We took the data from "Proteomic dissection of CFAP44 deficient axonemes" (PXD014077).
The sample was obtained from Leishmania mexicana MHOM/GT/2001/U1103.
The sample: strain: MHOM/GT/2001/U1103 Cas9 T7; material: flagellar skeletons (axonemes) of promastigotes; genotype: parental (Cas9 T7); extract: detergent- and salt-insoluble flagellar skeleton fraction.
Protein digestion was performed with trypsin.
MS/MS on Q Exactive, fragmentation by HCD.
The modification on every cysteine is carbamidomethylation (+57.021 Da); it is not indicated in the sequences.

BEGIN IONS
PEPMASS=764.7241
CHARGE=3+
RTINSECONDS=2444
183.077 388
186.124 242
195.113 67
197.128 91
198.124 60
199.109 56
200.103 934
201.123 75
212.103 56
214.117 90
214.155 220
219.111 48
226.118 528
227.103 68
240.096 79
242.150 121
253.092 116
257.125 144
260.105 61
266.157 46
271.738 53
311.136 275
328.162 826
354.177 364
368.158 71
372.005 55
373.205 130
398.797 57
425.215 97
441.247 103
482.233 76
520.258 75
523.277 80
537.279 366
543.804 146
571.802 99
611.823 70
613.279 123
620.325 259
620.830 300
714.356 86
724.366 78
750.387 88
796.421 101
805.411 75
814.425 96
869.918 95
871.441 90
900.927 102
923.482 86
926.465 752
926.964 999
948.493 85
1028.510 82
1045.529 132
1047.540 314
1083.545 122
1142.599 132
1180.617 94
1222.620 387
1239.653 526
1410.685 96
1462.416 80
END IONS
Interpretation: AQQIPQQAGMPPPPEEYVRR
Reliability: fairly high, 90%
Next best: -
Modifications: none
Elemental formula: C100H158N30O30S
Precursor mass error: +1.0 ppm
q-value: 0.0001
Species: Leishmania mexicana
Neutral mass: 2291.150 Da
Peak identities: {"y16++ iso1": 926.964, "b2": 200.103, "b3": 328.162, "y16++": 926.465, "internal-PQ": 226.118, "y10": 1239.653, "b2-NH3": 183.077, "y10-NH3": 1222.620, "internal-PQQ": 354.177, "y10++ iso1": 620.830, "b3-NH3": 311.136, "y10++": 620.325, "internal-QI-CO": 214.155, "internal-QQ": 257.125, "y9": 1142.599, "internal-PQQAGM": 613.279, "internal-QI": 242.150, "b4": 441.247, "y9++": 571.802, "internal-PQQA": 425.215, "y12-NH3": 1410.685, "y12++": 714.356, "y7": 948.493, "y8-NH3": 1028.510, "y8++": 523.277, "y10-NH3++": 611.823, "internal-PE": 227.103, "internal-PP": 195.113, "internal-AGM": 260.105, "internal-PQ-CO": 198.124, "internal-PE-CO": 199.109}